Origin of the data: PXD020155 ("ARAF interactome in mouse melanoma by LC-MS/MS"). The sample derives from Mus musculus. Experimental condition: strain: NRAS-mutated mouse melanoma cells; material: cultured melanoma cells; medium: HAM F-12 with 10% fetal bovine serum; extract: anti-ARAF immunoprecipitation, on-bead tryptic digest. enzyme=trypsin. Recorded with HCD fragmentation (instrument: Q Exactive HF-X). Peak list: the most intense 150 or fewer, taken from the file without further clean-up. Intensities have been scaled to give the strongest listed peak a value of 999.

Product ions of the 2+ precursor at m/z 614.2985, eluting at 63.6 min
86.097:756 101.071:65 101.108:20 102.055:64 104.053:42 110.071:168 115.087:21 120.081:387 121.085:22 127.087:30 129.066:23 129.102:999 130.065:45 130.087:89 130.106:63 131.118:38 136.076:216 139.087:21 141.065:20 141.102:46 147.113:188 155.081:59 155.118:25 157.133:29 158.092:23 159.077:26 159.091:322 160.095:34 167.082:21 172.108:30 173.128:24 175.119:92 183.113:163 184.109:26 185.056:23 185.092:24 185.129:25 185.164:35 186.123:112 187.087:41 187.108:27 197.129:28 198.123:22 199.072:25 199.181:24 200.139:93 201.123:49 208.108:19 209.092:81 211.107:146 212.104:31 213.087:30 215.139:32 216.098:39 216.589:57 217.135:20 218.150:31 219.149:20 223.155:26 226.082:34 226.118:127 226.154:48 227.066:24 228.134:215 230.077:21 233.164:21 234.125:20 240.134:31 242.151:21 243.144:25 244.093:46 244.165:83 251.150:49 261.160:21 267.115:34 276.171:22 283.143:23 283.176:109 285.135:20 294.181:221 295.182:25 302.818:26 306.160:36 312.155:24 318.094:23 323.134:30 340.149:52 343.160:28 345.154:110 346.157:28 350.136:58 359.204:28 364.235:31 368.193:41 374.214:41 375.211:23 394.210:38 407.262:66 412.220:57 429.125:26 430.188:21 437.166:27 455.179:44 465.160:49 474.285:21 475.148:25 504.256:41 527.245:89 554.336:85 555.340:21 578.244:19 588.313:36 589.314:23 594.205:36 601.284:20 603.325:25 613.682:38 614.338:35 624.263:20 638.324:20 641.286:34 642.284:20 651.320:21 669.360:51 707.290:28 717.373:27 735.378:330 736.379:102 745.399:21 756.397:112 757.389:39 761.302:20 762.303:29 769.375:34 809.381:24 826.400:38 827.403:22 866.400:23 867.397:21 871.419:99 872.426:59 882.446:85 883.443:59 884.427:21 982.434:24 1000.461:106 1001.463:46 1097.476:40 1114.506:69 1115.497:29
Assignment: LNEDSDFIFK
ID confidence: 99%
Theoretical neutral mass: 1226.5819 Da
Intensity explained: 45%
Bond coverage: 9 of 9
Neutral mass: 1226.582 Da
Order not fixed by the main ion series: none
Fragment matches:
- y(1), 147.113
- y(2), 294.181
- y(3), 407.262
- y(4), 554.336
- y(5), 669.360
- y(6), 756.397
- y(7), 871.419
- y(8), 1000.461
- y(9), 1114.506
- b(2), 228.134
- y(1)-H2O, 129.102
- y(1)-NH3, 130.087
- y(2)-H2O, 276.171
- y(9)-NH3, 1097.476
- b(2)-NH3, 211.107
- b(3)-NH3, 340.149
- b(4)-NH3, 455.179
- a(2), 200.139
- int(DSD), 318.094
- int(SDF), 350.136
- int(DSDF), 465.160
- immonium L/I, 86.097
- immonium K, 101.108
- immonium E, 102.055
- immonium F, 120.081
- immonium F isotope, 121.085
- y(1)-H2O isotope, 130.106
- y(2) isotope, 295.182
- y(4) isotope, 555.340
- y(7) isotope, 872.426
- y(8) isotope, 1001.463